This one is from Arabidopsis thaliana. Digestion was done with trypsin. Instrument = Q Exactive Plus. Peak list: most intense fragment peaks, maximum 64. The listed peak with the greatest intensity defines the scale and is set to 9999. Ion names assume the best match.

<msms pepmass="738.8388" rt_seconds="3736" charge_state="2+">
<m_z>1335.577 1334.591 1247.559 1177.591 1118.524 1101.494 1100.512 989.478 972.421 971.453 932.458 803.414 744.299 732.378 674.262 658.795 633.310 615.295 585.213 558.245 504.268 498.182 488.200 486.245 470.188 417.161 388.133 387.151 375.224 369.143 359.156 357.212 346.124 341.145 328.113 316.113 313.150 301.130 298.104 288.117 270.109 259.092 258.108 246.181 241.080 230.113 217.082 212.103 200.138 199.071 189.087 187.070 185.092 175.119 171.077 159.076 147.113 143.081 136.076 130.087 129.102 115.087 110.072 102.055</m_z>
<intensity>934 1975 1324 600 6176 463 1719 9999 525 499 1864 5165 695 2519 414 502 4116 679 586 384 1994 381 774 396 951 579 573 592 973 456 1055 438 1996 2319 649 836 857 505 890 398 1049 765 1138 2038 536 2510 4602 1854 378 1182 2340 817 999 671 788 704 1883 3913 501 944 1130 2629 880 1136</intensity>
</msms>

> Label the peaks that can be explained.
989.478,y9
1118.524,y10
803.414,y7
217.082,int(SE)
633.310,y5
143.081,b2
115.087,a2
732.378,y6
230.113,b3
189.087,int(SE-CO)
341.145,b4-H2O
246.181,y2
346.124,int(SEE)
504.268,y4
1334.591,y12
147.113,y1
932.458,y8
212.103,b3-H2O
1100.512,y10-H2O
1247.559,y11
199.071,int(SE-H2O)
258.108,int(GEA)
102.055,E immonium
129.102,y1-H2O
359.156,b4
270.109,int(ASE-H2O)
375.224,y3
470.188,b5-H2O
130.087,y1-NH3
298.104,int(EEG-H2O)
316.113,int(EEG)
187.070,int(EG)
488.200,b5
259.092,int(EE)
159.076,int(AS)
615.295,y5-H2O
328.113,int(SEE-H2O)
387.151,int(EGEA)
417.161,int(ASEE)
388.133,int(EEE)
241.080,int(EE-H2O)
658.795,y12-H2O 2+
1101.494,y10-NH3
357.212,y3-H2O
674.262,b7
288.117,int(ASE)

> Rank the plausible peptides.
AASEEGEAVEEEVK, probability 0.99